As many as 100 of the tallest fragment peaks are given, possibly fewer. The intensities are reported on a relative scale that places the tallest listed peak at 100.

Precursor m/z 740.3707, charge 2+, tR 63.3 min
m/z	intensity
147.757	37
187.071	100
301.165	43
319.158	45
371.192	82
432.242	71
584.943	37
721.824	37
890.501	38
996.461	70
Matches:
1. DALAINSAYELGDK, 90%
Formula: C64H102N16O24
Calculated monoisotopic mass: 1478.7253 Da
Matched intensity: 66%
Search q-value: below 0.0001
From protein: Transcription termination/antitermination protein NusA (nusA, A0A0H2ZL13)
Location: 79-92
Peak annotations:
b2+: 187.071
b4+: 371.192
y4+: 432.242
y9+: 996.461
y3+: 319.158

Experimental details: Species listed for the study: Streptococcus pneumoniae TIGR4 and Streptococcus pneumoniae D39. Protein digestion was performed with trypsin. Data acquired on Q Exactive HF.